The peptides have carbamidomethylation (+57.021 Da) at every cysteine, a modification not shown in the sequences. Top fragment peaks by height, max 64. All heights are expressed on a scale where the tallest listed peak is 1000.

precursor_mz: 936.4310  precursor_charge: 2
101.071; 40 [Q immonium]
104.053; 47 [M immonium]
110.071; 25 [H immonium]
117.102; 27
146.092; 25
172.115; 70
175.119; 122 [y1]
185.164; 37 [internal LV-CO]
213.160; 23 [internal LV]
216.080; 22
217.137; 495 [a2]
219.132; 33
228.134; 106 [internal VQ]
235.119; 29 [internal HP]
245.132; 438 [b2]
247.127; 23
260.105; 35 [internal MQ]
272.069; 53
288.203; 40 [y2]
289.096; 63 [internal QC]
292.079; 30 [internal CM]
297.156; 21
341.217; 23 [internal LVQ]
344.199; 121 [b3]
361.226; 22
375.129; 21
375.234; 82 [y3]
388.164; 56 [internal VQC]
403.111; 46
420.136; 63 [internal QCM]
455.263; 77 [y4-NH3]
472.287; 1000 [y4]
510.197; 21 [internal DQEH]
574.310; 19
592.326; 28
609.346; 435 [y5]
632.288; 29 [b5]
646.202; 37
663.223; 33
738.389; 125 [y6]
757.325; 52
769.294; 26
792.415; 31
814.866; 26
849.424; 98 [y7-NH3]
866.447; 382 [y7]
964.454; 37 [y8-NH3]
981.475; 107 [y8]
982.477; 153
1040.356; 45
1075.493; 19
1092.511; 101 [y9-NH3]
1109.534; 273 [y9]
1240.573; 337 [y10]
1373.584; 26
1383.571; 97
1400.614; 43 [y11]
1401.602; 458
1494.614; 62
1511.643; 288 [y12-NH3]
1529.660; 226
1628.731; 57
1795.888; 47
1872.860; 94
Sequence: MLVQCMQDQEHPSIR - 99%
Mods: only the fixed ones
Backbone bonds with an ion: 13 of 14
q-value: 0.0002
Residues whose order the peaks leave open: M1-L2

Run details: Sample details: material: cells. Protease: trypsin. Acquired on Orbitrap Fusion Lumos.